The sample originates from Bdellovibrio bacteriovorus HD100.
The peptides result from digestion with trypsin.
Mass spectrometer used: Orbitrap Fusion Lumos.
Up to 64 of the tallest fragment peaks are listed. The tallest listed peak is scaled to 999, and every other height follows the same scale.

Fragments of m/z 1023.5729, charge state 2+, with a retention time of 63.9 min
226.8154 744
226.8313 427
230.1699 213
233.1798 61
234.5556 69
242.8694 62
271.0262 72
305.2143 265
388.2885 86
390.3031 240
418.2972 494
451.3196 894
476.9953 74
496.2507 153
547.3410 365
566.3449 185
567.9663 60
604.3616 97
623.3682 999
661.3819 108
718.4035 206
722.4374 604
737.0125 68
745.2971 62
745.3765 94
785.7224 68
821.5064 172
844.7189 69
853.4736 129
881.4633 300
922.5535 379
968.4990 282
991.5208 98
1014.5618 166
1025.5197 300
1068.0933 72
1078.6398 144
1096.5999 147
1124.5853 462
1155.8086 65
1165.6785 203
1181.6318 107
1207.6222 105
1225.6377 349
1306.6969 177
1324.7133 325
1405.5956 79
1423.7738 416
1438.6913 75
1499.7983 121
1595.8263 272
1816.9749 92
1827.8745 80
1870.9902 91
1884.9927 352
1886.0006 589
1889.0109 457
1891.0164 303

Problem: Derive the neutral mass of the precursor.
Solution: 2045.131 Da, from (m/z − 1.00728) × 2.

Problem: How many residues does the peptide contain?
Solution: Residue count: 15.

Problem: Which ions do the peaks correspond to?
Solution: 451.3196 is y1 +K[+304.2071]; 566.3449 is y2 +D; 623.3682 is y3 +G; 722.4374 is y4 +V; 821.5064 is y5 +V; 922.5535 is y6 +T; 1078.6398 is y8 +GV; 1165.6785 is y9 +S; 1499.7983 is y13; 418.2972 is b1 +[+304.2071]-I; 547.3410 is b2 +E; 604.3616 is b3 +G; 661.3819 is b4 +G; 718.4035 is b5 +G; 881.4633 is b6 +Y; 968.4990 is b7 +S; 1025.5197 is b8 +G; 1124.5853 is b9 +V; 1225.6377 is b10 +T; 1324.7133 is b11 +V; 1423.7738 is b12 +V; 1595.8263 is b14 +GD; 1207.6222 is b10-18; 1306.6969 is b11-18; 390.3031 is a1; 853.4736 is a6; 1096.5999 is a9; 1014.5618 is precursor-18^2+; 305.2143 is intact tag

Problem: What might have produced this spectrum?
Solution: {"[+304.2071]-IEGGGYSGVTVVGDK[+304.2071]": "99%"}

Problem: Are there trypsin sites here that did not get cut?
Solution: The peptide contains none.

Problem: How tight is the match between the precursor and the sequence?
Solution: Calculation gives m/z 1023.5718, hence an error of +1.1 ppm.

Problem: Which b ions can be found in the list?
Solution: b1, b2, b3, b4, b5, b6, b7, b8, b9, b10, b11, b12 and b14.